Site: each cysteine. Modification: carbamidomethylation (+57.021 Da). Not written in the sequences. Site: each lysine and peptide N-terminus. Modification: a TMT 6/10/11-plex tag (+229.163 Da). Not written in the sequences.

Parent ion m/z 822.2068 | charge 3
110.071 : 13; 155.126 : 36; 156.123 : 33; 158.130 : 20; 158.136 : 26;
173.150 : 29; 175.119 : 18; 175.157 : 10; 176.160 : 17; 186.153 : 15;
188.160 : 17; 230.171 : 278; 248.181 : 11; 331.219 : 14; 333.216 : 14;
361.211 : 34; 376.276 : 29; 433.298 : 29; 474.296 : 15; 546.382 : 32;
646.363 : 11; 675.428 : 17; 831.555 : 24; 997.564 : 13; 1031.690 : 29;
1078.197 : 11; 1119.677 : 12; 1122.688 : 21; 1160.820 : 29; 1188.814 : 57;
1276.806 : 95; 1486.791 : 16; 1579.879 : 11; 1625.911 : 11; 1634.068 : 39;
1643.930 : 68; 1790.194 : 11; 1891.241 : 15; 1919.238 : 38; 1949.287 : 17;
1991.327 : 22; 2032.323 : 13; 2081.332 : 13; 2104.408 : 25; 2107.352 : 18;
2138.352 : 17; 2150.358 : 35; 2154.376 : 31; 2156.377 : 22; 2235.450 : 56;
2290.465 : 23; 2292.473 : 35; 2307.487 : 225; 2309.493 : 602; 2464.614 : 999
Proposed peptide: MLKKPKFELGK (fairly high, 90%)
Mods: only the fixed ones
Elemental formula: C102[13C]20H207N20[15N]5O24S
Calculated monoisotopic mass: 2463.5989 Da
Error: -0.1 ppm
Cleavages seen: 8 of 10
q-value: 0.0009
Protein match: Small ribosomal subunit protein eS1 (RPS3A, P61247)
Taxon: Homo sapiens
Residues whose order the peaks leave open: P5-F7
Peak assignments: 376.28 [y1] | 433.30 [y2] | 546.38 [y3] | 675.43 [y4] | 1276.81 [y7] | 1634.07 [y8] | 1991.33 [y9] | 2104.41 [y10] | 361.21 [b1] | 474.30 [b2] | 831.56 [b3] | 1188.81 [b4] | 1790.19 [b7] | 1919.24 [b8] | 2032.32 [b9] | 333.22 [a1] | 1160.82 [a4] | 1891.24 [a8] | 2464.61 [prec] | 230.17 [intact tag]

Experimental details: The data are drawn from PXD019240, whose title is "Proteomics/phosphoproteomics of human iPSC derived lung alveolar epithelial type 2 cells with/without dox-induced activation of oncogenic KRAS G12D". Organism of origin: Homo sapiens. Recorded for this sample: strain: iPSC line with NKX2-1 GFP and SFTPC tdTomato reporters; material: iPSC-derived alveolar epithelial type 2 cells; genotype: doxycycline-inducible KRAS G12D in AAVS1; extract: whole proteome; tmt mix: doxycycline vs vehicle. Proteins were cut into peptides with trypsin. Note that the instrument was Q Exactive HF-X. The software merged each recognised isotope cluster into one peak at charge 1.